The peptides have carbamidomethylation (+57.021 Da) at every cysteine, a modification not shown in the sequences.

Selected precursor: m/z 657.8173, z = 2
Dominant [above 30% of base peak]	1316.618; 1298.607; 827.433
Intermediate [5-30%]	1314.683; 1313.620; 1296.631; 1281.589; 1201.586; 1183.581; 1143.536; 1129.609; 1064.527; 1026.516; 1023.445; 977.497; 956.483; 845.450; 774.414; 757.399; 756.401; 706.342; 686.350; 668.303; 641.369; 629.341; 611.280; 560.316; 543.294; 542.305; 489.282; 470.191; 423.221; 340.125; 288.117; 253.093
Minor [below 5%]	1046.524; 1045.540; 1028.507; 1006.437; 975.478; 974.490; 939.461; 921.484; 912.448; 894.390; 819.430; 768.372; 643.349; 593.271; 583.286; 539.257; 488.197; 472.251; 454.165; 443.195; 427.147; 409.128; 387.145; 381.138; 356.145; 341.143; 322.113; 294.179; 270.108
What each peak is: -
Putative peptide: no confident match
Precursor neutral mass: 1313.620 Da

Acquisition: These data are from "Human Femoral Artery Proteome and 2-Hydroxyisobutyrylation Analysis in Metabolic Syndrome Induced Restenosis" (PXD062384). The origin of the sample is Homo sapiens. Protease: trypsin. Measured on timsTOF Pro. Fragment m/z values are singly charged equivalents where a charge could be assigned, and as recorded otherwise.